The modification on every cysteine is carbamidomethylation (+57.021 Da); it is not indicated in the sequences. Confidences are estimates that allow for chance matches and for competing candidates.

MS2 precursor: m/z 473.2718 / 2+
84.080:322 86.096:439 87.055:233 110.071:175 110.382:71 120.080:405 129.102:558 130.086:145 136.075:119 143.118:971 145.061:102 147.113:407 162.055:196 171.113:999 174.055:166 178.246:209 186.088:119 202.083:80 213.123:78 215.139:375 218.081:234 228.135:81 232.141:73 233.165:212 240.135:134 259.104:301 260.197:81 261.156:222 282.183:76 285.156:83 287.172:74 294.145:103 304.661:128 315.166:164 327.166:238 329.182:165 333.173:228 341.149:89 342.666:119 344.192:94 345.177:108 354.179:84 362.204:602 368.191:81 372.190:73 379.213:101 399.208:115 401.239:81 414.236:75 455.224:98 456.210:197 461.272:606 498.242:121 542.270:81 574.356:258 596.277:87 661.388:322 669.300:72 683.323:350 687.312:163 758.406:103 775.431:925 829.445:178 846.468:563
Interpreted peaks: y1 +K at 147.113; y2 +N at 261.156; y3 +T at 362.204; y4 +V at 461.272; y5 +I at 574.356; y6 +S at 661.388; y7 +N at 775.431; y8 +A at 846.468; b2 +VA at 171.113; b3 +N at 285.156; b4 +S at 372.190; y1-18 at 129.102; y1-17 at 130.086; y3-18 at 344.192; y3-17 at 345.177; y7-17 at 758.406; y7-18^2 at 379.213; y8-17 at 829.445; b4-18 at 354.179; a2 at 143.118; AN internal at 186.088; NS internal at 202.083; NSI internal at 315.166; SIVT internal at 401.239; NSIV internal at 414.236; immonium K-17 at 84.080; immonium L/I at 86.096; immonium N at 87.055
Interpretation: VANSIVTNK
Confidence in the match: 99%
Mods: none; Precursor mass error: -0.1 ppm; Explained intensity: 61%; Bonds covered: 8 of 8; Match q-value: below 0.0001; Measured neutral mass: 944.529 Da

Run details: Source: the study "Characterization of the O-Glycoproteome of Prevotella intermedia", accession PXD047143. Sample source (organism): Prevotella intermedia ATCC 25611 = DSM 20706. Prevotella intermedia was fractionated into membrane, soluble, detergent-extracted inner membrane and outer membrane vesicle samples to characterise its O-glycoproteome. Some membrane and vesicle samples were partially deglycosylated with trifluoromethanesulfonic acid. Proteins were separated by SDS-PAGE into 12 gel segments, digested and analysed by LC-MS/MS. Conditions of this sample: strain: ATCC 25611. The peptides come from proteins digested with trypsin. The instrument used was Orbitrap Fusion Lumos.